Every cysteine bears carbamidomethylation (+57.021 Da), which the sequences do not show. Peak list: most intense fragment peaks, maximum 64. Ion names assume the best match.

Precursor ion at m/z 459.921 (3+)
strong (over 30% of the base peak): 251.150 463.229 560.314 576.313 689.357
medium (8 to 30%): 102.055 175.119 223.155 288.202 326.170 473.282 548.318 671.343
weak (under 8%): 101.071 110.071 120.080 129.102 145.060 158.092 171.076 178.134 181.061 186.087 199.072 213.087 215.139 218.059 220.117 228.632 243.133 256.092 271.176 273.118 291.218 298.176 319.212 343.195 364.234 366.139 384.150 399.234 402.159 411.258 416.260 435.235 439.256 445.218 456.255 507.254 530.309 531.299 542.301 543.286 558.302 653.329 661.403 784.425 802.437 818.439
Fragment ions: Imm-Q (101.071); Imm-E (102.055); Imm-H (110.071); int SG (145.060); y1-NH3 (158.092); y1 (175.119); int GQ (186.087); int PD (213.087); int IE-CO (215.139); a2 (223.155); y4-NH3^2 (228.632); int IE (243.133); b2 (251.150); y2-NH3 (271.176); int SGQ (273.118); y2 (288.202); int LPD (326.170); y3-NH3 (399.234); int ESGQ (402.159); y3 (416.260); a4 (435.235); int LPDL (439.256); b4-H2O (445.218); y4-NH3 (456.255); b4 (463.229); y4 (473.282); y5-H2O (542.301); y5-NH3 (543.286); a5 (548.318); b5-H2O (558.302); y5 (560.314); b5 (576.313); y6-H2O (671.343); y6 (689.357); y7-H2O (784.425); y7 (802.437); b7 (818.439)
Sequence: HLPDLIESGQLR - 0.99
Mods: none; Calculated monoisotopic mass: 1376.7412 Da; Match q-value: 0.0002; Observed mass: 1376.741 Da

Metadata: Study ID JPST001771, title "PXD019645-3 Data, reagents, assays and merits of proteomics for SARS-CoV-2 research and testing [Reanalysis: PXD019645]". Recorded for this sample: material: cells. Digestion enzyme: trypsin. MS instrument: Orbitrap Fusion Lumos.